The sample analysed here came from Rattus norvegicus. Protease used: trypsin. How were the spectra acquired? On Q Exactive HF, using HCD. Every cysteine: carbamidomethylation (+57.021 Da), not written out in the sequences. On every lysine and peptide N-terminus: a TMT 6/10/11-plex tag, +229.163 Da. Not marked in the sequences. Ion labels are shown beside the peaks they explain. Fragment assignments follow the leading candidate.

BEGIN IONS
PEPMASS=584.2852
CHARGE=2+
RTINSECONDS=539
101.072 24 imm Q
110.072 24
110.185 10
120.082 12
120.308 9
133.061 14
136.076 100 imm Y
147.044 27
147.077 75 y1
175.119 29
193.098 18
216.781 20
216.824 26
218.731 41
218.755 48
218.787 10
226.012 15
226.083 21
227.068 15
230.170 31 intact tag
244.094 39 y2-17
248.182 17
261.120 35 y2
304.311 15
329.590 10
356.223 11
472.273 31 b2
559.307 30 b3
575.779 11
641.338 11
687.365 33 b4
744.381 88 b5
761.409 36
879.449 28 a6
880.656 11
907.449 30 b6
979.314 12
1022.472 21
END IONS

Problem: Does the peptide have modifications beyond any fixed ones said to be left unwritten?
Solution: No modifications to list.

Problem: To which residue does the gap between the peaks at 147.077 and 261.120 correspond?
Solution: The residue mass of asparagine (N) is 114.043, which matches the gap of 114.043.

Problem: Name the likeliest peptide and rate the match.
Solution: NQSQGYNQ (prob. 0.99)

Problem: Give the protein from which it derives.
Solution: Heterogeneous nuclear ribonucleoprotein U (Hnrnpu, Q6IMY8), residues 770 to 777 (shared; other genes: 1).

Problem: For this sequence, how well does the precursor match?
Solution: Calculation gives m/z 584.2832, hence an error of +3.4 ppm.